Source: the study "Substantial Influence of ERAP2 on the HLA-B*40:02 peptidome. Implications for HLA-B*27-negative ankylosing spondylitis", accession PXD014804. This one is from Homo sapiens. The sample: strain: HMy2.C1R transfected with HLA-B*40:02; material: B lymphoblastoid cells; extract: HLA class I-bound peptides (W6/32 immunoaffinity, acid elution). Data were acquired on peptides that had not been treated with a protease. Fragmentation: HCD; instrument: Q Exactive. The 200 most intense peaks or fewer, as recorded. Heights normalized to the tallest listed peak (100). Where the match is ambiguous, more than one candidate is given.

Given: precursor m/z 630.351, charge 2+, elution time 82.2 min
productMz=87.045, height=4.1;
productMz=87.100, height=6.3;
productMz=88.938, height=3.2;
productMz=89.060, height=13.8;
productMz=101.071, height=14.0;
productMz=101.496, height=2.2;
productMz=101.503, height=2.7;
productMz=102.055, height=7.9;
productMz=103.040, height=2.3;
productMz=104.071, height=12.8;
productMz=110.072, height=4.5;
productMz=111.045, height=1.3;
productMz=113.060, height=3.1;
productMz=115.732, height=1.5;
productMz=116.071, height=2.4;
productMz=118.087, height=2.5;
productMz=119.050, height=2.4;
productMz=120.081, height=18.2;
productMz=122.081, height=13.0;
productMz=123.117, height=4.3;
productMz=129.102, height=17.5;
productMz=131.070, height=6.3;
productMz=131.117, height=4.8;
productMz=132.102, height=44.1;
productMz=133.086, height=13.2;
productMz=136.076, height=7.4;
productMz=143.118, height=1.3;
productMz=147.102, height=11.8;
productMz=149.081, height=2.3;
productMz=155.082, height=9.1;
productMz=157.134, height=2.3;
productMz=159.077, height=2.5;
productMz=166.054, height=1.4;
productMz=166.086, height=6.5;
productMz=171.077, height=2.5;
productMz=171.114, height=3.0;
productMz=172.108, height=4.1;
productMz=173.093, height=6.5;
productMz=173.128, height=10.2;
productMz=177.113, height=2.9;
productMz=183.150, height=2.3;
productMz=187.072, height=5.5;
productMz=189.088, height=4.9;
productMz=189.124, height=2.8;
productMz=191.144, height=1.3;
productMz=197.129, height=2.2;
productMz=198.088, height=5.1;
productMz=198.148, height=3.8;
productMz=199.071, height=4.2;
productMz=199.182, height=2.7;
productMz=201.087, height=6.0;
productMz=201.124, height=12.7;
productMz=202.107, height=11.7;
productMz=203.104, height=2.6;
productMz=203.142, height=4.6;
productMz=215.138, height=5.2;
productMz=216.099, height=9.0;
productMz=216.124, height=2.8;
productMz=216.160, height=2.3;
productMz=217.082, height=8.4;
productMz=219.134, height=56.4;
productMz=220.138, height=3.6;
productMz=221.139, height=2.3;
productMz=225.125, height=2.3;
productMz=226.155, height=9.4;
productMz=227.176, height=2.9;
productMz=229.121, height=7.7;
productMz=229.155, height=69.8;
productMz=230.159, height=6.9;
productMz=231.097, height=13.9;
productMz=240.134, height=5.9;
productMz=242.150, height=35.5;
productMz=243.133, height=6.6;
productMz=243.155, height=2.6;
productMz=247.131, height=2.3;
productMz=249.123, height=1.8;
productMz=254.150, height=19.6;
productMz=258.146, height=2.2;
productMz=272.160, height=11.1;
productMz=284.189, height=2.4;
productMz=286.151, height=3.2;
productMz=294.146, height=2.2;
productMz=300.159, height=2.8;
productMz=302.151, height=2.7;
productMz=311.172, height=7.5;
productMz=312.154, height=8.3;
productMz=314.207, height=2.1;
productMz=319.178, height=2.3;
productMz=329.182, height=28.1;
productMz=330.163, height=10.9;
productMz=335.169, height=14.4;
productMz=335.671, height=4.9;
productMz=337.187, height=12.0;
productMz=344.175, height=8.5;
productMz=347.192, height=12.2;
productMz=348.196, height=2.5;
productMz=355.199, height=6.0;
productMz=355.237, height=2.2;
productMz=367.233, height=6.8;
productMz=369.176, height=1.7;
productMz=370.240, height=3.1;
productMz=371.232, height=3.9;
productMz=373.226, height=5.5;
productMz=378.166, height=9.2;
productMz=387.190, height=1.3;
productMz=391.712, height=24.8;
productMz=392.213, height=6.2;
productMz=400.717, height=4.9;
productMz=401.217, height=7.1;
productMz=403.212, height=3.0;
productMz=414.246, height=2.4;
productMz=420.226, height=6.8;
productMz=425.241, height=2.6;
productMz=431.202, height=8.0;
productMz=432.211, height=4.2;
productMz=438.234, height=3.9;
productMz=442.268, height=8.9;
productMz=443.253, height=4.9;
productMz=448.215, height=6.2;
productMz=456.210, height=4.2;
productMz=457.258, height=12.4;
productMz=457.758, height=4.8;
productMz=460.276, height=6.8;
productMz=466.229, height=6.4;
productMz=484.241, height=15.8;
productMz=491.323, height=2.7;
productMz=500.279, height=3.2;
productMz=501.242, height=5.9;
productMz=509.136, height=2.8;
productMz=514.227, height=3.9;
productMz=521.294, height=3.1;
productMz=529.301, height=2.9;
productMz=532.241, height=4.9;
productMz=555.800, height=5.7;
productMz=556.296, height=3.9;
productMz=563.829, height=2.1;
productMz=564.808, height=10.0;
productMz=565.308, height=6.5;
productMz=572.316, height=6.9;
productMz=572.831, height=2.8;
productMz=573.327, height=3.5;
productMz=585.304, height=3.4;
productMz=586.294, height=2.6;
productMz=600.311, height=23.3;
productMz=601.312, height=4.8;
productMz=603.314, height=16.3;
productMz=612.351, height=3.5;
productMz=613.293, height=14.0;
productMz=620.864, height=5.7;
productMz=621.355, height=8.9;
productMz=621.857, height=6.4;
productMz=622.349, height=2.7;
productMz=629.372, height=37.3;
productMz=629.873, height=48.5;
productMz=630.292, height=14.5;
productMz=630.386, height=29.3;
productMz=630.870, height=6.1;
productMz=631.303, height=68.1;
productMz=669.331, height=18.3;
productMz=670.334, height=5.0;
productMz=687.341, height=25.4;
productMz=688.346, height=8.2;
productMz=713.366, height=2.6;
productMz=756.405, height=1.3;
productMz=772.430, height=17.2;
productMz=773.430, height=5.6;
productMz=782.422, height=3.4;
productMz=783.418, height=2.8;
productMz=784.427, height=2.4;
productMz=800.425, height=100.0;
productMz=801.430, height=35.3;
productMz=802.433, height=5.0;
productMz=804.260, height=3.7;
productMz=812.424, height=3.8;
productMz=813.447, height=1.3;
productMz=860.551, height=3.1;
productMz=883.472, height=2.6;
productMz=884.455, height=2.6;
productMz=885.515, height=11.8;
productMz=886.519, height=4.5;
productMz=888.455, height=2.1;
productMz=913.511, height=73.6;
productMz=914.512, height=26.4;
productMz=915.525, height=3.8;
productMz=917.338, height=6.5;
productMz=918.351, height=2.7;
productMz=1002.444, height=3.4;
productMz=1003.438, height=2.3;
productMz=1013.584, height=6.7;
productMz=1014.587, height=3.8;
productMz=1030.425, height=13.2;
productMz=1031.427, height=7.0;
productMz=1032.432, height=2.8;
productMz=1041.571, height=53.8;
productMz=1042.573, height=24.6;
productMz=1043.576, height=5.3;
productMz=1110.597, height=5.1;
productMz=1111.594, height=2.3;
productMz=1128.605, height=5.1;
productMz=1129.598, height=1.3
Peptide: RESQVSILQSL
Confidence: 0.99
Molecular formula: C53H94N16O19
Neutral mass: 1258.687 Da
Peak labels: 800.43 -> b7, 913.51 -> b8, 219.13 -> y2, 1041.57 -> b9, 132.10 -> y1, 242.15 -> LQ internal, 801.43 -> b7 13C, 329.18 -> y3-18, 914.51 -> b8 13C, 687.34 -> b6, 391.71 -> b7-18(2+), 1042.57 -> b9 13C, 600.31 -> b5, 669.33 -> b6-18, 772.43 -> a7, 335.17 -> b6-18(2+), 101.07 -> Imm-Q, 201.12 -> y2-18, 457.26 -> b8(2+), 347.19 -> y3, 885.52 -> a8, 330.16 -> y3-17, 564.81 -> b10(2+), 216.10 -> SQ internal, 442.27 -> y4-18, 344.18 -> b6(2+), 217.08 -> ES internal, 688.35 -> b6 13C, 102.06 -> Imm-E, 572.32 -> a5, 460.28 -> y4, 565.31 -> b10(2+) 13C, 392.21 -> b7-18(2+) 13C, 501.24 -> b4, 555.80 -> b10-18(2+), 773.43 -> a7 13C, 1043.58 -> b9 13C2, 198.09 -> SQ-18 internal, 1110.60 -> b10-18, 1128.61 -> b10, 670.33 -> b6-18 13C, 802.43 -> b7 13C2, 189.09 -> ES-28 internal, 335.67 -> b6-18(2+) 13C, 443.25 -> y4-17, 400.72 -> b7(2+), 457.76 -> b8(2+) 13C, 601.31 -> b5 13C, 886.52 -> a8 13C, 199.07 -> ES-18 internal, 220.14 -> y2 13C, 782.42 -> b7-18, 286.15 -> b2, 521.29 -> b9(2+), 227.18 -> IL internal, 199.18 -> IL-28 internal, 243.16 -> LQ internal 13C, 348.20 -> y3 13C, 1111.59 -> b10-18 13C, 355.24 -> ILQ internal, 314.21 -> SIL internal